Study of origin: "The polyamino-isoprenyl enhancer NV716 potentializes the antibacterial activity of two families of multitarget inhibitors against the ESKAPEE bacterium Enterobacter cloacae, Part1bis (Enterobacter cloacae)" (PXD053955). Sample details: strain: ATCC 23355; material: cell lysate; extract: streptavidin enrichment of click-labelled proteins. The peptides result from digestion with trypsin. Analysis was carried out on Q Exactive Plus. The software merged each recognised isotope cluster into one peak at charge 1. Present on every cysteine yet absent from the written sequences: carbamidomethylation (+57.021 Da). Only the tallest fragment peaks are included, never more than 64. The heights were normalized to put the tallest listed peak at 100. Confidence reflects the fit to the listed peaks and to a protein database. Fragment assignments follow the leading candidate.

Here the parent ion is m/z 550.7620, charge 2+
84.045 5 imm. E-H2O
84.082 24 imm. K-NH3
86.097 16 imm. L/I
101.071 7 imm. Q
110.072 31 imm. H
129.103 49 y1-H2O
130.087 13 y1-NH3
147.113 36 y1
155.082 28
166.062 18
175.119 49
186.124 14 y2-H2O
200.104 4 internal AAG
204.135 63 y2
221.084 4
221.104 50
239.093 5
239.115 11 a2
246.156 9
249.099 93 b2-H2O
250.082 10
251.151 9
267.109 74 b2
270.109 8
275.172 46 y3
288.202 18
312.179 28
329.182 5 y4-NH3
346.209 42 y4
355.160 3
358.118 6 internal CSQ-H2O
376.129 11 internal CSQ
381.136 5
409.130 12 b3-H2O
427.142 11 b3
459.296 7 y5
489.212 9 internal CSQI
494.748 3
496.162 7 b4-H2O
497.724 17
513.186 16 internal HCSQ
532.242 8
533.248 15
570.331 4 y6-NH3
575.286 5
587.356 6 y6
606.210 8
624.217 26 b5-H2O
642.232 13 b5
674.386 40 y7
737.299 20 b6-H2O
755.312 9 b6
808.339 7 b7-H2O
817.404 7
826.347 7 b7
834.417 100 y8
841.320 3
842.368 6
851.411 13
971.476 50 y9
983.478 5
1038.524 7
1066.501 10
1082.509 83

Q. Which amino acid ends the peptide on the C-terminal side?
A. The residue is lysine (K).

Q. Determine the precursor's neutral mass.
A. 1099.509 Da [(m/z − 1.00728) × 2].

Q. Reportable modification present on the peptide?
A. No, there is none to report.

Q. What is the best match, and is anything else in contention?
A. EHCSQIAAGK 0.99

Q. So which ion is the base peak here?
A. m/z 834.417 represents y8, namely the last 8 residues (CSQIAAGK), charge 1+.

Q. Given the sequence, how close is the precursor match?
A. Taking 550.7613 as the calculated m/z, the error equals +1.3 ppm.

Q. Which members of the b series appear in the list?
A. b2, b3, b5, b6 and b7.